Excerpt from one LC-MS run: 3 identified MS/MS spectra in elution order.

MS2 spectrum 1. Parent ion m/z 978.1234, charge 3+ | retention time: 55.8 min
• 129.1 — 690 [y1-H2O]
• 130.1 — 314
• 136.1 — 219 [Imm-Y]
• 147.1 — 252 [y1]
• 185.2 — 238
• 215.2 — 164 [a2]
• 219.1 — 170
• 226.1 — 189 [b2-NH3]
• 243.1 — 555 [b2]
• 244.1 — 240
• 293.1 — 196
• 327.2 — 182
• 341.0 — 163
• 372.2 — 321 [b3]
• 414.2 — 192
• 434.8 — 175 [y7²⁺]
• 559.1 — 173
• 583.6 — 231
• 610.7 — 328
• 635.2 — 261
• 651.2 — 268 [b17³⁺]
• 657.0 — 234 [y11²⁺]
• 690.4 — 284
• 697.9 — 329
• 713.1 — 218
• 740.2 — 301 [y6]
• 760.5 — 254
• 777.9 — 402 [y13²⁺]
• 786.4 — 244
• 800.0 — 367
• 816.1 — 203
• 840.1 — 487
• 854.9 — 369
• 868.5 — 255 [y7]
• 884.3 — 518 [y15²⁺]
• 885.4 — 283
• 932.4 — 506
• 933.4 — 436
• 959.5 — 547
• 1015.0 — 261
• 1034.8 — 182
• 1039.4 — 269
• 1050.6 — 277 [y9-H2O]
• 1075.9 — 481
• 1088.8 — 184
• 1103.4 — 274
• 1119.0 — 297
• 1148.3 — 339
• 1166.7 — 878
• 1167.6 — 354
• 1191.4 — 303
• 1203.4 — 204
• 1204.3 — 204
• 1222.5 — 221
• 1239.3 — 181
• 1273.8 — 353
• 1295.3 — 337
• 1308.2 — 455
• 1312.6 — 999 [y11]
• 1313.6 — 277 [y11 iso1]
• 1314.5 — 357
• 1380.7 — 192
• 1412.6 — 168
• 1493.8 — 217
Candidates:
  LEEMGFKDTDPDNKPFSLQETYEAK	0.90
Matched intensity: 30%

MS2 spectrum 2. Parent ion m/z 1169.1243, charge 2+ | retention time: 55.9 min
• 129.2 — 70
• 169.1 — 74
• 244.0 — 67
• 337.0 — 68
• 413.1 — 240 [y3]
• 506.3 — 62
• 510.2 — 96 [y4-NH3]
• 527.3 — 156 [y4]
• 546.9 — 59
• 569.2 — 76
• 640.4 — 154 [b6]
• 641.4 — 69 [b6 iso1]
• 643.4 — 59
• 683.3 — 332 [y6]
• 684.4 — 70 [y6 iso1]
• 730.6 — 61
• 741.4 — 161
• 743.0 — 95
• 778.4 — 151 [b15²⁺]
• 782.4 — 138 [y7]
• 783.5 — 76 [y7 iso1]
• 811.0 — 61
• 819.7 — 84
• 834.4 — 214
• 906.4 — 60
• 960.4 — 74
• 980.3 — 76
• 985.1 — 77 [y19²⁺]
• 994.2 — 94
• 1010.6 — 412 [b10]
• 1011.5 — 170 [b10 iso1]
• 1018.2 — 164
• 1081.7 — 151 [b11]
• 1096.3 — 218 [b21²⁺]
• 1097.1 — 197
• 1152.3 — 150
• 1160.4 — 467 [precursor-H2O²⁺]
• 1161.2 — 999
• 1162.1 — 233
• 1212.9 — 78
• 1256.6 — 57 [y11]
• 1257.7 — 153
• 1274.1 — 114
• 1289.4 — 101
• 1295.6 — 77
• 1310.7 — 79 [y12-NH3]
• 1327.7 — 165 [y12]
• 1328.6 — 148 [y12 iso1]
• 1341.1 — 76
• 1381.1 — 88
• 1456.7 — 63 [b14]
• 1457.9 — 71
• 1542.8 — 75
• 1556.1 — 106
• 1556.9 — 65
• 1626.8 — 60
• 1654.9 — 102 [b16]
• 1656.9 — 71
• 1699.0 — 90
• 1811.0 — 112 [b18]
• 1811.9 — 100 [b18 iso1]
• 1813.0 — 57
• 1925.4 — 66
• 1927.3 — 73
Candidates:
  RVIISAPSADAPMFVVGVNHEK	0.99
Matched intensity: 45%

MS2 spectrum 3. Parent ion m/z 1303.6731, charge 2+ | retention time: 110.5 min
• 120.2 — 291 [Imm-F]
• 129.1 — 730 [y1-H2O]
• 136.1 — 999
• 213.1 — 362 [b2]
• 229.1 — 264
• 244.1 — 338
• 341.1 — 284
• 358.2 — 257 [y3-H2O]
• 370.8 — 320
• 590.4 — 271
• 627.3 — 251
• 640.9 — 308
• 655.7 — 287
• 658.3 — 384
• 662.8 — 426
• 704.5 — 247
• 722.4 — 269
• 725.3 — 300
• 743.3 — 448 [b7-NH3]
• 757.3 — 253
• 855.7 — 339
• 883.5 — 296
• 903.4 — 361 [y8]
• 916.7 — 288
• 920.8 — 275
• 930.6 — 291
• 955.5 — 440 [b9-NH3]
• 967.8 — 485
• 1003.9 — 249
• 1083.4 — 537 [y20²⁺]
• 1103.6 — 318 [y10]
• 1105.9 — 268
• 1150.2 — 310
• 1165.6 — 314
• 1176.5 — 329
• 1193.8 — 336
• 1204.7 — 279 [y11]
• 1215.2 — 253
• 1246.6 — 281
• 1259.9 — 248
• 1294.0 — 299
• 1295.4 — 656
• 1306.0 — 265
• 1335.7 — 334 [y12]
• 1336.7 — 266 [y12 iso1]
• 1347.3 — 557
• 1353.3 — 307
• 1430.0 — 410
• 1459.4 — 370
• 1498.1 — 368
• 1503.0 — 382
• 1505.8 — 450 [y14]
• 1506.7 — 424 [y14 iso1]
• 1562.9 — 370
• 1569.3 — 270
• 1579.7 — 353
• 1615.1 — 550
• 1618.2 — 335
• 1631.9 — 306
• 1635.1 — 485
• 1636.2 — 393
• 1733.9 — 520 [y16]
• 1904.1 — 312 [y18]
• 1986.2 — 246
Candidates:
  VINDNFGIVEGLMTTVHAFTATQK	0.99
Matched intensity: 27%

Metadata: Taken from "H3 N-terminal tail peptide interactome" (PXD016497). This one is from Xenopus laevis. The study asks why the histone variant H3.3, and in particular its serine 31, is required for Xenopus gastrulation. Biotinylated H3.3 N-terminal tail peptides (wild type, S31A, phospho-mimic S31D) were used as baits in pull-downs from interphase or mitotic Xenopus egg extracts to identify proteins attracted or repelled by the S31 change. The proteins were cleaved with trypsin. Instrument: Orbitrap Fusion (fragmentation by HCD). The fragment scans are low resolution (about ±0.5 m/z).